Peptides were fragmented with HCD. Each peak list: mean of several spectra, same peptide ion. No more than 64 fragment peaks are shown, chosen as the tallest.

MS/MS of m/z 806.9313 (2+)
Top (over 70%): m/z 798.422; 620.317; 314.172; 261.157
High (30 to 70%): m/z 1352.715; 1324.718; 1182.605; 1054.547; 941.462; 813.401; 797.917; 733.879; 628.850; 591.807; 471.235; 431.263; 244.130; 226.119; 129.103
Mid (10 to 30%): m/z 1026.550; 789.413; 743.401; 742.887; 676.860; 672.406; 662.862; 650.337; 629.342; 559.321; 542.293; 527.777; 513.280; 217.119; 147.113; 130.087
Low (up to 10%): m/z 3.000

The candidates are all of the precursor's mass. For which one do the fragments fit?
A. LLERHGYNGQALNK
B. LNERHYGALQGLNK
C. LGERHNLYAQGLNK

Answer: B

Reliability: secure
Matched peaks:
- 620.317: b11^2
- 798.422: precursor-NH3^2
- 261.157: y2
- 129.103: y1-H2O
- 431.263: y4
- 1054.547: b9
- 1182.605: b10
- 733.879: b13^2
- 591.807: b10^2
- 1352.715: b12
- 941.462: b8
- 1324.718: a12
- 471.235: b8^2
- 813.401: b6
- 244.130: y2-NH3
- 628.850: y11^2
- 1026.550: a9
- 676.860: b12^2
- 147.113: y1
- 650.337: b5
- 513.280: b4
- 542.293: y5-NH3
- 629.342: y11^2 13C
- 672.406: y6
- 527.777: b9^2
- 559.321: y5
- 130.087: y1-NH3